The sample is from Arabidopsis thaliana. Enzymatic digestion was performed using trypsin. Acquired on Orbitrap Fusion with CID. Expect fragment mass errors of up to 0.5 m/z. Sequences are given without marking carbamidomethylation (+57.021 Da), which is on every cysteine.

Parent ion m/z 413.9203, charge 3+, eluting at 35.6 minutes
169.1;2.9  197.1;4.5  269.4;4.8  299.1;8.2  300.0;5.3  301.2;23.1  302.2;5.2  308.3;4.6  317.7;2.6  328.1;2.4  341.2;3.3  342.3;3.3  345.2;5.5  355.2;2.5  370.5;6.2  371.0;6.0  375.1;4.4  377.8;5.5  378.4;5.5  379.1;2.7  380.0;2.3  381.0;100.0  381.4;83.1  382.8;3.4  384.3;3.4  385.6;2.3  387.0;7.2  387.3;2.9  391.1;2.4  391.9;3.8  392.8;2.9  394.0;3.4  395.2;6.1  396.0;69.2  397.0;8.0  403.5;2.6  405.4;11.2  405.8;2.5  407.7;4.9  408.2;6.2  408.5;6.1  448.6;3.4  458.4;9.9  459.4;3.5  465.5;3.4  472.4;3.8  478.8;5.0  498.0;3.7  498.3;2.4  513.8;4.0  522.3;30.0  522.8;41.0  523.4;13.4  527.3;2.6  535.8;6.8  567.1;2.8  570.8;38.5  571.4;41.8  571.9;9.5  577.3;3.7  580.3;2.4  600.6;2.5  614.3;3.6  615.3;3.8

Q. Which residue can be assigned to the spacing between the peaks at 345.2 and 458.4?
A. Taking the difference yields 113.2, in agreement with leucine or isoleucine (L/I), residue mass 113.1.

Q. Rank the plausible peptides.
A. VPSDKVGVIIGR [0.98]

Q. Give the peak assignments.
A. 345.2 y3, 458.4 y4, 614.3 y6, 522.8 y10++, 570.8 y11++, 381.0 y11+++, 197.1 b2, 527.3 b5, 459.4 y4 isotope

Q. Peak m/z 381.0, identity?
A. The peak at m/z 381.0 is assigned to y11+++, which represents the last 11 residues (PSDKVGVIIGR), charge 3+.